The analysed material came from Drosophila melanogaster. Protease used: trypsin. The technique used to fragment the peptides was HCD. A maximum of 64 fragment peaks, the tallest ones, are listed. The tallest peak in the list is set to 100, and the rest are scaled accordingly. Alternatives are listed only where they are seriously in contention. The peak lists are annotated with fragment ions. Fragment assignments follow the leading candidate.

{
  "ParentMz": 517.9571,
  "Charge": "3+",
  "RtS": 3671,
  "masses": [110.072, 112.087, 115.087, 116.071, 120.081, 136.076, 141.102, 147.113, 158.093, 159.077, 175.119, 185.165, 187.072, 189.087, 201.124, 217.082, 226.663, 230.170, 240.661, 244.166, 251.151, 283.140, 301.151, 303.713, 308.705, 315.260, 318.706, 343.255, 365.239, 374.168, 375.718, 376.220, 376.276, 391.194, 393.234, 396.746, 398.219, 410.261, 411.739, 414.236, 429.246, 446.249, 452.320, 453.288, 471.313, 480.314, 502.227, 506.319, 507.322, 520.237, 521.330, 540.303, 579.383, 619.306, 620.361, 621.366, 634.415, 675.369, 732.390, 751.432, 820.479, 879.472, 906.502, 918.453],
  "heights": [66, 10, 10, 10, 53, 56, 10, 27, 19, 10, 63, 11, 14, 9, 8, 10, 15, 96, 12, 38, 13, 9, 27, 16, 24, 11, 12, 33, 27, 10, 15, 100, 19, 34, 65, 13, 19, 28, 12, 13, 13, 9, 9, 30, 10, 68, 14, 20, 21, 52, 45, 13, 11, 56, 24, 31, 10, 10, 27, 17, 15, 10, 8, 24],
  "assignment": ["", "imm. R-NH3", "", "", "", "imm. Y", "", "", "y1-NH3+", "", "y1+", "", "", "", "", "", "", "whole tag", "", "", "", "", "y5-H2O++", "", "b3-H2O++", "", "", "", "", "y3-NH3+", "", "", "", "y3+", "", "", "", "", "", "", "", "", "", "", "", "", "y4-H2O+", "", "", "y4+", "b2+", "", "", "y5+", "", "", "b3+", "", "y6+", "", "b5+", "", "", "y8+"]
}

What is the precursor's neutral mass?
The m/z less the proton mass (1.00728), all multiplied by 3, is 1550.849 Da.

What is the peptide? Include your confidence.
YK[+229.1629]IGELVESER - very high

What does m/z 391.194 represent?
The m/z 391.194 peak is y3+, meaning the last 3 residues (SER), charge 1+.

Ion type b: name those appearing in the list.
b2, b3 and b5.